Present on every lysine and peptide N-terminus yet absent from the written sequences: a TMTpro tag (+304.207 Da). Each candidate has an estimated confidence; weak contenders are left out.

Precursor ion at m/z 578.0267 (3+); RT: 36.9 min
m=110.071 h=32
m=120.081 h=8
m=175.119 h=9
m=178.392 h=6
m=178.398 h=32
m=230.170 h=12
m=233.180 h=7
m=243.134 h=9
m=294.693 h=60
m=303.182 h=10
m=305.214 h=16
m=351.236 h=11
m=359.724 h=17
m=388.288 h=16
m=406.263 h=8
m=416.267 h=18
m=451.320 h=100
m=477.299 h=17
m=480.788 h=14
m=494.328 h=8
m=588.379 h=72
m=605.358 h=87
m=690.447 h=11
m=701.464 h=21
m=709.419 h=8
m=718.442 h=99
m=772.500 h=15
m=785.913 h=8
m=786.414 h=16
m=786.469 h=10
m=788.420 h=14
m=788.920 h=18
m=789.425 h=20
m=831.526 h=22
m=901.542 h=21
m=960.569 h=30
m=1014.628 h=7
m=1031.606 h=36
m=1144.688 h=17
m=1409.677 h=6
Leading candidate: TAQLIEALHK
Posterior probability: 99%
Mods: only the fixed ones
Molecular formula: C66[13C]14H136N16[15N]4O21
Calculated monoisotopic mass: 1731.0540 Da
Mass error: +2.5 ppm
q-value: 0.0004
From protein: Multisite-specific tRNA:(cytosine-C(5))-methyltransferase (NCL1, P38205)
Location: 180-189
Measured neutral mass: 1731.058 Da
Order not fixed by the main ion series: none
Ions assigned: {"y1": 451.320, "b4": 718.442, "b3": 605.358, "y2": 588.379, "y2^2+": 294.693, "b7": 1031.606, "H immonium": 110.071, "b6": 960.569, "b5": 831.526, "y5": 901.542, "y3": 701.464, "b2": 477.299, "b8": 1144.688, "cleaved tag": 305.214, "y4": 772.500, "a4": 690.447, "y3^2+": 351.236, "int. IE": 243.134, "b1": 406.263, "y6": 1014.628}

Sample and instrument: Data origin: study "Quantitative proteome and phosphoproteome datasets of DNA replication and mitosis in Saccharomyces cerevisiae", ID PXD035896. Source species: Saccharomyces cerevisiae. The study profiles proteome and phosphoproteome changes during S-phase progression and mitotic arrest in budding yeast. Triplicate cultures were synchronized in G1 with alpha factor and released into fresh medium (harvested at 30 and 40 min, early and late S-phase) or into nocodazole (harvested at 90 min, mitotic arrest). Samples were multiplexed with TMT isobaric tags. Experimental condition: strain: W303; material: cells; genotype: wild type; medium: YEPD (yeast extract, peptone, glucose); method: TMT isobaric labelling. The digestion used trypsin. Peptides were fragmented with HCD.